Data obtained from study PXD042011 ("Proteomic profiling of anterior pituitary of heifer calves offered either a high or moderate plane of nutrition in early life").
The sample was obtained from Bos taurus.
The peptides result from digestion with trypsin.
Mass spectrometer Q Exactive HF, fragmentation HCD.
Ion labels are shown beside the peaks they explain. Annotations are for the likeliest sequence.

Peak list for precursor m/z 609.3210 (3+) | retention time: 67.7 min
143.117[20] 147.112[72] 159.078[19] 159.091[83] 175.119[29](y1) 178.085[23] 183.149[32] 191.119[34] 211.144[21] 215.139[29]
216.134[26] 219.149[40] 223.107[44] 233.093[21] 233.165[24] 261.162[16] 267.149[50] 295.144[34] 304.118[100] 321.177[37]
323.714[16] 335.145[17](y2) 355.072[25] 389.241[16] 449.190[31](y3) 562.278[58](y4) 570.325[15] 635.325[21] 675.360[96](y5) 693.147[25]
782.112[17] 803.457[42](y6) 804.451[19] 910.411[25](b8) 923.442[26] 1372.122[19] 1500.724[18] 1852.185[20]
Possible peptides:
1. DSSKIDTYLKLLNC(cam)R (confidence 0.99)
PTMs: carbamidomethylation on C14 | Formula: C78H132N22O26S | Calculated mass: 1824.9404 Da | Precursor mass error: +0.4 ppm | Backbone bonds with an ion: 7 of 14 | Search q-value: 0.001 | Order taken from the database: D1-Y8